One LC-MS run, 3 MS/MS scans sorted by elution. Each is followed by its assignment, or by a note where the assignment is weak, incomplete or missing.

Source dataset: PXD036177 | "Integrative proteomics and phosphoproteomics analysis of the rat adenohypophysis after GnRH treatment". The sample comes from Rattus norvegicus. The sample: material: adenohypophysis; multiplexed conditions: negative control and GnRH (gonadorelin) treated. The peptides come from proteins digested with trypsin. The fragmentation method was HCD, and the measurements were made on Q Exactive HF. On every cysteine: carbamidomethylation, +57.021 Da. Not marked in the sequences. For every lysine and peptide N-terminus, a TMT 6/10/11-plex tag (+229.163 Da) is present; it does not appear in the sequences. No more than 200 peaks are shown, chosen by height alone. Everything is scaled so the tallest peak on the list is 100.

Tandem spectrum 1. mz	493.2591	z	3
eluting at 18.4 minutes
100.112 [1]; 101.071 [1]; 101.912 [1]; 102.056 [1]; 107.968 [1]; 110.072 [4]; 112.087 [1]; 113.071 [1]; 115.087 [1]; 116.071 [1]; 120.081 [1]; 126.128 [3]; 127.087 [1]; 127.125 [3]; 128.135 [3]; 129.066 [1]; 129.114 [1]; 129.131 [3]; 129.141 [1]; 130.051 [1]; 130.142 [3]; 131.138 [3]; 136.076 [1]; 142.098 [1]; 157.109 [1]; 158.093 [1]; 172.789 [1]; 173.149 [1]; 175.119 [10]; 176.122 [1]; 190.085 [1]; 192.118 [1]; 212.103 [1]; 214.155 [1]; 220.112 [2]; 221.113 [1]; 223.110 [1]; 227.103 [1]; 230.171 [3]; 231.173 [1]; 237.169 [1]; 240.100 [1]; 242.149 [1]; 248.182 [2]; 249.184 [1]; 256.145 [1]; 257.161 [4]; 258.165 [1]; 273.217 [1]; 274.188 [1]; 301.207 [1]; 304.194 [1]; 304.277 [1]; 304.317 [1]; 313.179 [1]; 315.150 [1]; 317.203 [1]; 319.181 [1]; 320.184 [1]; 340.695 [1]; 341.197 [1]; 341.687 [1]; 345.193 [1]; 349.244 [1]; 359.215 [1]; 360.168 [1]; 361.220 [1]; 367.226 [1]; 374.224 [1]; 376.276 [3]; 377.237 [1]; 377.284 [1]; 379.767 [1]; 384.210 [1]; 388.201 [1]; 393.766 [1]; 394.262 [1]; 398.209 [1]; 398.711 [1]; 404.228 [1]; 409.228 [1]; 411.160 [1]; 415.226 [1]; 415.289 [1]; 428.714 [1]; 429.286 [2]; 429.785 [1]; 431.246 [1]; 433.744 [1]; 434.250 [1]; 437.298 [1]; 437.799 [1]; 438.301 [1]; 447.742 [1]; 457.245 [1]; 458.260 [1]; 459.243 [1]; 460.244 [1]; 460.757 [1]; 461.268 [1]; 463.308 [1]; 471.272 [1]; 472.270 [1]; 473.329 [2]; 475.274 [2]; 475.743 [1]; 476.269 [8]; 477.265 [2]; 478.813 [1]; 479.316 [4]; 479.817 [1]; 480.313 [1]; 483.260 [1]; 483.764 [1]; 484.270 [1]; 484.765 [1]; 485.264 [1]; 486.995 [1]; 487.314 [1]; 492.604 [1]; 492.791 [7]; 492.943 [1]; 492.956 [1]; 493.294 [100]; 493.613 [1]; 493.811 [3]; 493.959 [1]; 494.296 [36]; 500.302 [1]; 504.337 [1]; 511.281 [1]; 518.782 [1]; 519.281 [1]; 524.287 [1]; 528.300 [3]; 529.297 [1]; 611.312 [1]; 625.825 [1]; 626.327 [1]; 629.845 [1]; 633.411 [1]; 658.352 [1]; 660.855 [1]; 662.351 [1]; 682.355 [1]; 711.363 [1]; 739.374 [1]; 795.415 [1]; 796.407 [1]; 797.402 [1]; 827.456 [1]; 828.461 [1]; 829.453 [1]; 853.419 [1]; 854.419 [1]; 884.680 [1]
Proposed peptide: SPGGPGGGASYSVR
How sure: very high, 99%
Also possible: none
Molecular formula: C60[13C]4H101N18[15N]O21
Calculated monoisotopic mass: 1476.7524 Da
Precursor error: +2.1 ppm
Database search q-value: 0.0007
Marked peaks:
175.12: y1
274.19: y2
361.22: y3
524.29: y4
611.31: y5
682.36: y6
739.37: y7
853.42: y9
475.74: y10++
317.20: b1
471.27: b3
528.30: b4
796.41: b8
157.11: y1-H2O
158.09: y1-NH3
257.16: y2-NH3
500.30: a4
212.10: internal PGG
112.09: Imm-R-NH3
129.11: Imm-R
136.08: Imm-Y
230.17: whole tag
126.13: tag reporter
127.13: tag reporter
128.14: tag reporter
129.13: tag reporter
129.14: tag reporter
130.14: tag reporter
131.14: tag reporter
176.12: y1 13C
231.17: whole tag 13C
258.17: y2-NH3 13C
854.42: y9 13C

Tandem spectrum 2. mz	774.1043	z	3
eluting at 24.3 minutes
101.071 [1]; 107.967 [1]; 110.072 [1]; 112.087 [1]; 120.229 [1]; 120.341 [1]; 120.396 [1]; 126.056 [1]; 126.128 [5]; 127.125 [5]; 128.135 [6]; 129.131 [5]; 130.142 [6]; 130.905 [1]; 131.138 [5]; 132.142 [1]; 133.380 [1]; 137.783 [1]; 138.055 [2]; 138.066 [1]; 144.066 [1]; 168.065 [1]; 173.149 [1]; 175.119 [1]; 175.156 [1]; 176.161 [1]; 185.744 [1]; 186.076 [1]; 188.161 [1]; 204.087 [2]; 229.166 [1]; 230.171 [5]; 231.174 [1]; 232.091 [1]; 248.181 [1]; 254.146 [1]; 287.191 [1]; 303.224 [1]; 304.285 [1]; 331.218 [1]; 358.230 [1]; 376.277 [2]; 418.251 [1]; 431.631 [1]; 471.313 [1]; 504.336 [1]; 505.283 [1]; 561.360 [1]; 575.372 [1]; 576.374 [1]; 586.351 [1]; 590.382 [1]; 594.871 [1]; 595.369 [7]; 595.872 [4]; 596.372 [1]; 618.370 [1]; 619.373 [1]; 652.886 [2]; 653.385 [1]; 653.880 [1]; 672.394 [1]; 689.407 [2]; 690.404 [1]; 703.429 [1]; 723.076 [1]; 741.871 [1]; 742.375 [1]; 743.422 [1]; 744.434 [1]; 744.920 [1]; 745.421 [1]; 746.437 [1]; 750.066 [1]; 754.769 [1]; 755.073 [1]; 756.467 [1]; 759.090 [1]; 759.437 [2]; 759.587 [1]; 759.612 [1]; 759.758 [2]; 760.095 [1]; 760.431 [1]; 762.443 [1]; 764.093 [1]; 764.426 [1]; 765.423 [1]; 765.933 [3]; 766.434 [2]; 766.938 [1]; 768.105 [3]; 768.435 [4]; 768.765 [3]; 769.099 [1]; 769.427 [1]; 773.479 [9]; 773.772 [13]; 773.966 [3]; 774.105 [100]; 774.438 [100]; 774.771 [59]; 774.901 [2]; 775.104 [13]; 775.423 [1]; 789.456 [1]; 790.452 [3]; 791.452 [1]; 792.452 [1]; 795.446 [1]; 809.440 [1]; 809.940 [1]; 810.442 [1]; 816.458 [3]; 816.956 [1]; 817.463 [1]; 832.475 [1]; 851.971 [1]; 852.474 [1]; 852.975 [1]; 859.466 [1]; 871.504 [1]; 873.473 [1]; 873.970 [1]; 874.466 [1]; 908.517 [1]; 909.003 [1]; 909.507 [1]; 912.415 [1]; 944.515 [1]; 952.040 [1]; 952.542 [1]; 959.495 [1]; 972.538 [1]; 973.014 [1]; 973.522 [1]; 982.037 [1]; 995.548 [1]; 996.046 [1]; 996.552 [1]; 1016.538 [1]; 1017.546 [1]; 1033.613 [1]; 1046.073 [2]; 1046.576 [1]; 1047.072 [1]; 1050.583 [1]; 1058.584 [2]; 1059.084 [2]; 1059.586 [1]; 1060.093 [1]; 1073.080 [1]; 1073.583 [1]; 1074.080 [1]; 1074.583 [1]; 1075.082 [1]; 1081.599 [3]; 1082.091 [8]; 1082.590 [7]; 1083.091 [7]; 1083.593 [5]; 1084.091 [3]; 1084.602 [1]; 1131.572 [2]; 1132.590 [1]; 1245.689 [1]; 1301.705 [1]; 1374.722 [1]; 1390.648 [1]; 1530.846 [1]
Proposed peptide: TSSLATPEDKEQAQK
How sure: very high, 99%
Also possible: none
Molecular formula: C91[13C]12H173N22[15N]3O34
Calculated monoisotopic mass: 2319.2890 Da
Precursor error: +0.9 ppm
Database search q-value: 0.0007
Cleavage: one end was not made by the enzyme
Marked peaks:
376.28: y1
504.34: y2
575.37: y3
703.43: y4
832.48: y5
595.37: y6++
652.89: y7++
1530.85: y9
765.93: y9++
816.46: y10++
851.97: y11++
908.52: y12++
952.04: y13++
995.55: y14++
331.22: b1
418.25: b2
505.28: b3
618.37: b4
689.41: b5
790.45: b6
1016.54: b8
1131.57: b9
744.92: b10++
809.44: b11++
873.47: b12++
909.00: b13++
973.01: b14++
303.22: a1
768.11: parent-H2O+++
774.11: parent+++
101.07: Imm-Q
230.17: whole tag
126.13: tag reporter
127.13: tag reporter
128.14: tag reporter
129.13: tag reporter
130.14: tag reporter
131.14: tag reporter
132.14: tag reporter 13C
231.17: whole tag 13C
576.37: y3 13C
595.87: y6++ 13C
596.37: y6++ 13C2
619.37: b4 13C
653.39: y7++ 13C
690.40: b5 13C
745.42: b10++ 13C
766.43: y9++ 13C
766.94: y9++ 13C2
768.44: parent-H2O+++ 13C
768.77: parent-H2O+++ 13C2
769.10: parent-H2O+++ 13C3
774.44: parent+++ 13C
774.77: parent+++ 13C2
775.10: parent+++ 13C3
791.45: b6 13C
792.45: b6 13C2
809.94: b11++ 13C
810.44: b11++ 13C2
816.96: y10++ 13C
817.46: y10++ 13C2
852.47: y11++ 13C
852.98: y11++ 13C2
873.97: b12++ 13C
874.47: b12++ 13C2
909.51: b13++ 13C
952.54: y13++ 13C
973.52: b14++ 13C
996.05: y14++ 13C
996.55: y14++ 13C2
1017.55: b8 13C

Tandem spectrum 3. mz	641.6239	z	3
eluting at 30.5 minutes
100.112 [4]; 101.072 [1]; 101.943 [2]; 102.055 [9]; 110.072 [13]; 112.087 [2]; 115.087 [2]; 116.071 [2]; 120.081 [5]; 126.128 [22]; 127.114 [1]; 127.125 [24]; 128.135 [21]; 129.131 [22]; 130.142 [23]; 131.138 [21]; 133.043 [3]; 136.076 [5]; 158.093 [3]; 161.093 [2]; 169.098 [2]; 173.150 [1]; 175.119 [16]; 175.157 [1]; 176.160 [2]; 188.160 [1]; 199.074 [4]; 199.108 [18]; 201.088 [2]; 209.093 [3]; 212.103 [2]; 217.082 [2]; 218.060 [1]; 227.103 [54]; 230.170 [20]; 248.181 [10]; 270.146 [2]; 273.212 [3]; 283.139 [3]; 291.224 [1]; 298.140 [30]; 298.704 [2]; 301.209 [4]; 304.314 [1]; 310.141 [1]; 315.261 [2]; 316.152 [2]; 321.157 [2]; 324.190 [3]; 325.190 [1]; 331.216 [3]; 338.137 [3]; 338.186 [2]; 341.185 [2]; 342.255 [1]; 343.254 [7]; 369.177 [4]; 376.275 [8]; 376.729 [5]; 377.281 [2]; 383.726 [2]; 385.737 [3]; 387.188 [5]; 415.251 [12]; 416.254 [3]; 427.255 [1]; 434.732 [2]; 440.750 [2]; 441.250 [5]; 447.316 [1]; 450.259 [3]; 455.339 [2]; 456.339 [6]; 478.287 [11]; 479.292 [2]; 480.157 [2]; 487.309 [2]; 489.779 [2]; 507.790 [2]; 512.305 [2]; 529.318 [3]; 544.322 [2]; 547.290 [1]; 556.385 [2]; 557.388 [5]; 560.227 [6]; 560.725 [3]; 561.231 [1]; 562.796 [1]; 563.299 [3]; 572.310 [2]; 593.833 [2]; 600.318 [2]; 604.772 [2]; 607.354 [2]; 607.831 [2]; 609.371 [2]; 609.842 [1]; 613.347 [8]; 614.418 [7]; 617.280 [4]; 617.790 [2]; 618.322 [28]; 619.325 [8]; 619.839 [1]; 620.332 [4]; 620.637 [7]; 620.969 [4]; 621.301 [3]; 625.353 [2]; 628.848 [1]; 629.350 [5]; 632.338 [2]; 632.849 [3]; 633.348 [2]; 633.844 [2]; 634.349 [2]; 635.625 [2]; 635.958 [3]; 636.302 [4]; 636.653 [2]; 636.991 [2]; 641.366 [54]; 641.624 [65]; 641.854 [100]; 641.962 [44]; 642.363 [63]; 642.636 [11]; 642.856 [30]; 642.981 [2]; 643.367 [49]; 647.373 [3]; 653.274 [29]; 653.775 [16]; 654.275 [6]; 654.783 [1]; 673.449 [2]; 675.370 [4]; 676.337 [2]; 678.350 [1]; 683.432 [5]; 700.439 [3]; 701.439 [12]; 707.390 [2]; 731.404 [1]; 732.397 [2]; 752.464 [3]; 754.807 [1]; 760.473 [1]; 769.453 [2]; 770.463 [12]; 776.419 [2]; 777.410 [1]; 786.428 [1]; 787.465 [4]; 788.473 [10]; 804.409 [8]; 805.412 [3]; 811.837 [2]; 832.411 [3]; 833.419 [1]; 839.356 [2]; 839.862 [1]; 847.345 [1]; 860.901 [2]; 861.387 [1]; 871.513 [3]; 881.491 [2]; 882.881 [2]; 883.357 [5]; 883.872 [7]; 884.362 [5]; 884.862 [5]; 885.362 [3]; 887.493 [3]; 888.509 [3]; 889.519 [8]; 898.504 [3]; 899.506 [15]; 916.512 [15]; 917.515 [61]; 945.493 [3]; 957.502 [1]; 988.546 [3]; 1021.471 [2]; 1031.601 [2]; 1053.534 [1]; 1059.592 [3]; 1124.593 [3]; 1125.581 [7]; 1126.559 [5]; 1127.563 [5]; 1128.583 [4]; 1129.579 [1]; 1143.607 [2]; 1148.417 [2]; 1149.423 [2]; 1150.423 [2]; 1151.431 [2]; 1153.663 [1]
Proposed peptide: ANPYECGFDPTSSAR, carrying a sodium ion in place of a proton (+21.982 Da) at an undetermined site
How sure: low, 40%
Also possible: anything else, low, 60%
Marked peaks:
175.12: y1
618.32: y6
560.23: y10++
754.81: y13++
811.84: y14++
301.21: b1
415.25: b2
512.31: b3
675.37: b4
804.41: b5
1021.47: b7
158.09: y1-NH3
600.32: y6-H2O
273.21: a1
647.37: a4
776.42: a5
635.63: parent-H2O+++
641.62: parent+++
102.06: Imm-E
112.09: Imm-R-NH3
120.08: Imm-F
133.04: Imm-C(cam)
136.08: Imm-Y
230.17: whole tag
126.13: tag reporter
127.13: tag reporter
128.14: tag reporter
129.13: tag reporter
130.14: tag reporter
131.14: tag reporter
416.25: b2 13C
560.73: y10++ 13C
561.23: y10++ 13C2
619.33: y6 13C
620.33: y6 13C2
635.96: parent-H2O+++ 13C
641.96: parent+++ 13C
805.41: b5 13C